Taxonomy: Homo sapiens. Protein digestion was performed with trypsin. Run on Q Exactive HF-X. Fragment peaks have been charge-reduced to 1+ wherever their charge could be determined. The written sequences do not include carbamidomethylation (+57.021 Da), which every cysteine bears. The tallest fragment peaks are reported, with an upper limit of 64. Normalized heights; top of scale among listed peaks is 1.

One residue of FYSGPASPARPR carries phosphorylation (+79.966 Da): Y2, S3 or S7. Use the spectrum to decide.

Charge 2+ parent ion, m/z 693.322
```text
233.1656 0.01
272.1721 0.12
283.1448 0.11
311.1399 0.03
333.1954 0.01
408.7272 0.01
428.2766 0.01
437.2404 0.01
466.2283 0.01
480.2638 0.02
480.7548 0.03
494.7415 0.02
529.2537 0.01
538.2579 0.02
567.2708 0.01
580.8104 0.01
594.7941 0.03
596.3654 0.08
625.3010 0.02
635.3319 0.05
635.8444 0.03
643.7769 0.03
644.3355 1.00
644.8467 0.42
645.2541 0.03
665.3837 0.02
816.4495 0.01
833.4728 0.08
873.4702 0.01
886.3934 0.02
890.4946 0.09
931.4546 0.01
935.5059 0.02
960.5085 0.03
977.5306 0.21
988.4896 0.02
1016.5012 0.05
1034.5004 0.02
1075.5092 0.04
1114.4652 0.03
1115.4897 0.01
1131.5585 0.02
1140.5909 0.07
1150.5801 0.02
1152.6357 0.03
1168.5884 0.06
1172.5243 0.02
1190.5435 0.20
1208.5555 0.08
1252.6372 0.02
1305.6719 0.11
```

So it is S7: FYSGPAS(+79.97)PARPR. S7 accounts for y8^2+ at 466.2283, y9^2+ at 494.7415 and y8 at 931.4546, which S3 cannot do. There is a fit between b2 at 311.1399, y10^2+ at 538.2579 and y10 at 1075.5092 and S7, and none between b2 at 311.1399, y10^2+ at 538.2579 and y10 at 1075.5092 and Y2.

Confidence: 99%
Interpreted peaks: {"272.17": "y2", "283.14": "a2", "311.14": "b2", "333.20": "y6-H3PO4^2+", "428.28": "y3", "466.23": "y8^2+", "494.74": "y9^2+", "529.25": "y10-H2O^2+", "538.26": "y10^2+", "596.37": "y5", "644.34": "prec-H3PO4^2+", "665.38": "y6-H3PO4", "833.47": "y8-H3PO4", "890.49": "y9-H3PO4", "931.45": "y8", "977.53": "y10-H3PO4", "1016.50": "b10-H3PO4", "1075.51": "y10", "1140.59": "y11-H3PO4"}